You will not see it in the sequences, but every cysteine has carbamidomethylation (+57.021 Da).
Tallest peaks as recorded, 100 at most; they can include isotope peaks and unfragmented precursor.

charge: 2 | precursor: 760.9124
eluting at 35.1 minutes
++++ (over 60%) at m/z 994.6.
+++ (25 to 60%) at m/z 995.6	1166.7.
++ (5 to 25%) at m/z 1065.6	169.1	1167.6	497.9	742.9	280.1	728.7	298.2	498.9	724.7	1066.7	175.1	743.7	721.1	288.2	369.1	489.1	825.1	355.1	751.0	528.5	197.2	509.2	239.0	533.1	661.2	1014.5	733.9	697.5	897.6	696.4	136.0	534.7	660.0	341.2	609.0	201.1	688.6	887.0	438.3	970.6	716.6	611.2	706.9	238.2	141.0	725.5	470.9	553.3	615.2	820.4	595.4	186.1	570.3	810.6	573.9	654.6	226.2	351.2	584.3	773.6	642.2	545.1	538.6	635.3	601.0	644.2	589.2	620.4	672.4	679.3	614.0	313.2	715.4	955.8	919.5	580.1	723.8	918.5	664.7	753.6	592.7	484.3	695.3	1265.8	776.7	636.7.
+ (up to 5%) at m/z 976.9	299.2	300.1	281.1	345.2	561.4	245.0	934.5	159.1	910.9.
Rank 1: ASPVTAPSSGLHAAVR
Probability: 0.99
Mods: none | Molecular formula: C65H109N21O21 | Theoretical neutral mass: 1519.8107 Da | Mass error: -0.3 ppm | Cleavages seen: 8 of 15 | Protein: NHS-like protein 3 (Nhsl3, A2A7S8) | Protein's organism: Mus musculus | Observed mass: 1519.810 Da | Order taken from the database: A1-S2, S8-A13, A14-V15
Fragment assignments:
175.1,y1 +R
345.2,y3 +AV
897.6,y9
994.6,y10 +P
497.9,y10++
1065.6,y11 +A
1166.7,y12 +T
1265.8,y13 +V
159.1,b2 +AS
355.1,b4 +PV
141.0,b2-H2O
238.2,b3-H2O
438.3,b5-H2O
995.6,y10 iso1
1066.7,y11 iso1
1167.6,y12 iso1

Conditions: Material from Mus musculus was analysed. Protease used: trypsin. Expect fragment mass errors of up to 0.5 m/z.